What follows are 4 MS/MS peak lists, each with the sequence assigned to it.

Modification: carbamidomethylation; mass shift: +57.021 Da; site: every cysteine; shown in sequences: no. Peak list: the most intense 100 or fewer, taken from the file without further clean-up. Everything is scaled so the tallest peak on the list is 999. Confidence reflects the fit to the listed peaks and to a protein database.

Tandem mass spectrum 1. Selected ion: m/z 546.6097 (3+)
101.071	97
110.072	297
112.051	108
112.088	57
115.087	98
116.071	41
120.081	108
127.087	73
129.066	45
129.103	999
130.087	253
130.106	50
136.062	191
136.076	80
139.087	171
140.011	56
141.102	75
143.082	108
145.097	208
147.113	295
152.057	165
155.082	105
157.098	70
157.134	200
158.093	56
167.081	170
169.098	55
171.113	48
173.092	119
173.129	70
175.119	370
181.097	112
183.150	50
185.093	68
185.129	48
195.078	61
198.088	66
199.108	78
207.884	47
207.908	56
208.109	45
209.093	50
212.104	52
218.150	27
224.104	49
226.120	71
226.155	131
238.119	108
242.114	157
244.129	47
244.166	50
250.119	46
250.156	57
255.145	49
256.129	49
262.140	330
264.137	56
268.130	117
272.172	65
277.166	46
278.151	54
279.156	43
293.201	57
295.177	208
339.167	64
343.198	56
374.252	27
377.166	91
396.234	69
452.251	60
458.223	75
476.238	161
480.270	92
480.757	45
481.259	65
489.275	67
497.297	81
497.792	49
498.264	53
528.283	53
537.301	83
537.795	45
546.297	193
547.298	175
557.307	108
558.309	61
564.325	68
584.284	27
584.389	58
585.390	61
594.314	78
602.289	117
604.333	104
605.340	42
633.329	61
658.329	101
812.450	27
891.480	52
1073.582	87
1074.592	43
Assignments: 129.103 (y1-H2O) | 262.140 (y2) | 147.113 (y1) | 130.087 (y1-NH3) | 145.097 (a2) | 476.238 (y4) | 242.114 (b3-H3PO4) | 173.092 (b2) | 238.119 (internal PGT-H2O) | 155.082 (b2-H2O) | 604.333 (y5) | 377.166 (y3) | 1073.582 (y10) | 537.301 (y10++) | 458.223 (y4-H2O) | 564.325 (b6-H3PO4) | 339.167 (b4-H3PO4) | 343.198 (internal KVD) | 528.283 (y10-H2O++) | 130.106 (y1-H2O M+1) | 256.129 (internal PGT) | 244.129 (y2-H2O) | 537.795 (y10++ M+1) | 1074.592 (y10 M+1) | 605.340 (y5 M+1)
Top candidate: TAS[+79.9663]PKPGTTIKVDDK (95%)
Chemical formula: C67H117N18O27P | Residues the ladder does not order: T1-A2, S3-K5, P6-I10

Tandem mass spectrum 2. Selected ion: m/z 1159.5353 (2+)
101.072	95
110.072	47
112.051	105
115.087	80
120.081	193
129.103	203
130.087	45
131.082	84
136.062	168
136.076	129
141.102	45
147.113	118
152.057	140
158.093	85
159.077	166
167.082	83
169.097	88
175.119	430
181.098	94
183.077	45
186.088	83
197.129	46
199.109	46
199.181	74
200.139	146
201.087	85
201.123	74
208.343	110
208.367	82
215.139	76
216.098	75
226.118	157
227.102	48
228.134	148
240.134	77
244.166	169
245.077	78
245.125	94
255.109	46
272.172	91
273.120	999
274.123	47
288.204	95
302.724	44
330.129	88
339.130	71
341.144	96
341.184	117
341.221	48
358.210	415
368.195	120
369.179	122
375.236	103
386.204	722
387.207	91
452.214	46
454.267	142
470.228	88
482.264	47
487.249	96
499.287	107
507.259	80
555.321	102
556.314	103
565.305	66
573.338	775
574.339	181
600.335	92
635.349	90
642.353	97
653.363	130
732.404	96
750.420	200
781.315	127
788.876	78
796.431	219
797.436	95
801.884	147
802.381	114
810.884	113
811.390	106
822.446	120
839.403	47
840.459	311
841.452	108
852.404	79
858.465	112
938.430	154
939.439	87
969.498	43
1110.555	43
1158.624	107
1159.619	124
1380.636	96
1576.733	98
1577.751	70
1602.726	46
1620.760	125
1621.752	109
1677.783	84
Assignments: 273.120 (b3) | 573.338 (y5) | 386.204 (b4) | 175.119 (y1) | 358.210 (y3-NH3) | 840.459 (y8-H3PO4) | 574.339 (y5 M+1) | 159.077 (b2) | 226.118 (internal PQ) | 938.430 (y8) | 228.134 (internal NL) | 200.139 (internal NL-CO) | 1620.760 (y15-H3PO4) | 369.179 (b4-NH3) | 368.195 (b4-H2O) | 810.884 (y15-H3PO4++) | 1621.752 (y15-H3PO4 M+1) | 841.452 (y8-H3PO4 M+1) | 499.287 (b5) | 811.390 (y15-H3PO4++ M+1) | 556.314 (y5-NH3) | 375.236 (y3) | 555.321 (y5-H2O) | 642.353 (y6-H3PO4) | 341.144 (internal PQD) | 1380.636 (b13) | 288.204 (y2) | 101.072 (imm Q) | 245.125 (a3) | 181.098 (internal TP-H2O) | 600.335 (b6) | 387.207 (b4 M+1) | 939.439 (y8 M+1) | 158.093 (y1-NH3) | 131.082 (a2) | 186.088 (internal AN) | 215.139 (internal IT) | 201.123 (internal SL) | 227.102 (internal EP) | 341.221 (internal NLI) | 274.123 (b3 M+1) | 110.072 (imm H) | 482.264 (b5-NH3) | 255.109 (b3-H2O) | 197.129 (internal IT-H2O) | 199.109 (internal TP) | 969.498 (y9-H3PO4) | 1110.555 (precursor-H3PO4++)
Top candidate: SANLITPQDSSHEPTS[+79.9663]PTSLR (98%)
Chemical formula: C93H153N28O39P | Residues the ladder does not order: S1-A2, P7-E13, P14-S16, P17-T18

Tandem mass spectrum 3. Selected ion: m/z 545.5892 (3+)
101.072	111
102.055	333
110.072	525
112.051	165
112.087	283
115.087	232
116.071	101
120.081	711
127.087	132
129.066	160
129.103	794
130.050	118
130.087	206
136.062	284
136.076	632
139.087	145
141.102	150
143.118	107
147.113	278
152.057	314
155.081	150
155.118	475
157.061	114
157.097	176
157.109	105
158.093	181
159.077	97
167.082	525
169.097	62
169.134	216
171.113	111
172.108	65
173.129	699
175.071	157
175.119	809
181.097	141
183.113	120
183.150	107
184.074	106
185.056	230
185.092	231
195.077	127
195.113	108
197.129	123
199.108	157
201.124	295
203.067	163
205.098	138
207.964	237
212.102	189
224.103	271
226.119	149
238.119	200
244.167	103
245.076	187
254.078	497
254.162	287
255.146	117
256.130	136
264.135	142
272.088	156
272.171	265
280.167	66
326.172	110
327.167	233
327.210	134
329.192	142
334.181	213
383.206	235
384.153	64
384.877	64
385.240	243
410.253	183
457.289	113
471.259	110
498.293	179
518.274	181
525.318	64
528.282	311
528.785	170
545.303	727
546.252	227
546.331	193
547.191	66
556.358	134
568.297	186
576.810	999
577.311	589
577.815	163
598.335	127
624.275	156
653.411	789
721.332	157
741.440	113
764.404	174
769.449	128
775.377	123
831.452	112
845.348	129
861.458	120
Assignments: 576.810 (y10++) | 175.119 (y1) | 577.311 (y10++ M+1) | 102.055 (imm E) | 528.282 (y9++) | 254.162 (y2-H2O) | 112.087 (imm R-NH3) | 272.171 (y2) | 385.240 (y6++) | 185.056 (b2-H2O) | 568.297 (y10-NH3++) | 158.093 (y1-NH3) | 528.785 (y9++ M+1) | 577.815 (y10++ M+2) | 203.067 (b2) | 175.071 (a2) | 272.088 (b3-H3PO4) | 255.146 (y2-NH3) | 471.259 (y8++) | 157.109 (y1-H2O)
Top candidate: DSS[+79.9663]IPNGDELVRPR (85%) or DS[+79.9663]SIPNGDELVRPR (15%)
The site of the modification is ambiguous.
Chemical formula: C64H108N21O27P | Residues the ladder does not order: D1-S2, S3-I4, G7-D8, E9-R12

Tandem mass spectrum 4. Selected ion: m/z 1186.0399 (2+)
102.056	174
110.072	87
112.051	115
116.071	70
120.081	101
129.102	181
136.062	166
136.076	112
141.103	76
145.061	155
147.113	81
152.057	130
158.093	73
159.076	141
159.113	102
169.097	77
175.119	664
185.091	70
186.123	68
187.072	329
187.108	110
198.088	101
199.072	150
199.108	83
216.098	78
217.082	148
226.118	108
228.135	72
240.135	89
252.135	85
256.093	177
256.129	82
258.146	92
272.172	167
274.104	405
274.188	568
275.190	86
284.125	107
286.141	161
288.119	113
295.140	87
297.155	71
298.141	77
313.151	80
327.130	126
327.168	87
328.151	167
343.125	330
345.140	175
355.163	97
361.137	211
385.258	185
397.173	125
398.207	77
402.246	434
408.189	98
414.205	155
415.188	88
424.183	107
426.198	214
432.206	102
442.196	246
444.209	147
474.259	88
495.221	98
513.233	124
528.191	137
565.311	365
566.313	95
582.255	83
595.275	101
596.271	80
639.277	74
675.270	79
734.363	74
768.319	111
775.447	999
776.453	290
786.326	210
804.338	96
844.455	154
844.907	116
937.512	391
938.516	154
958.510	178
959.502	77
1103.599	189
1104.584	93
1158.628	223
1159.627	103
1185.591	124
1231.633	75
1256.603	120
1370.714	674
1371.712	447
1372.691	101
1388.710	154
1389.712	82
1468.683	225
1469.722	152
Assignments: 775.447 (y6) | 1370.714 (y12-H3PO4) | 175.119 (y1) | 274.188 (y2) | 1371.712 (y12-H3PO4 M+1) | 402.246 (y3) | 274.104 (b3) | 565.311 (y4) | 343.125 (b4-H2O) | 187.072 (internal GE) | 776.453 (y6 M+1) | 442.196 (b5-H2O) | 1468.683 (y12) | 1158.628 (y10-H3PO4) | 361.137 (b4) | 786.326 (b9-H2O) | 958.510 (y8-H3PO4) | 256.093 (b3-H2O) | 345.140 (internal GTGE) | 102.056 (imm E) | 286.141 (internal GEV) | 145.061 (b2) | 199.072 (internal ES-H2O) | 217.082 (internal ES) | 159.076 (internal GT) | 1256.603 (y10) | 288.119 (internal TGE) | 136.076 (imm Y) | 187.108 (internal SV) | 1159.627 (y10-H3PO4 M+1) | 159.113 (internal SV-CO) | 198.088 (internal GTG-H2O) | 804.338 (b9) | 566.313 (y4 M+1) | 258.146 (internal VGT) | 240.135 (internal VGT-H2O) | 275.190 (y2 M+1) | 216.098 (internal GTG) | 169.097 (internal SV-H2O) | 959.502 (y8-H3PO4 M+1) | 158.093 (y1-NH3) | 228.135 (internal LN)
Top candidate: SGESVGTGEVPDSLNS[+79.9663]PIYQVR (99%)
Chemical formula: C97H156N27O40P | Residues the ladder does not order: S1-G2, V5-E9, P11-D12, S13-S16, P17-I18

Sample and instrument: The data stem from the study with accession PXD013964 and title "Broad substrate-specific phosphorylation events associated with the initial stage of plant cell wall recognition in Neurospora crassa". This one is from Neurospora crassa. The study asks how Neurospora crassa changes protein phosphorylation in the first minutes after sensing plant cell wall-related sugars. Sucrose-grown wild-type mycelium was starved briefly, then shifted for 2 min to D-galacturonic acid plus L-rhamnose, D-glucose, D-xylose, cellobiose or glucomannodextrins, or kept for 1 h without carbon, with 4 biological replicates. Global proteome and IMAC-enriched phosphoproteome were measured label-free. Instrument = Q Exactive.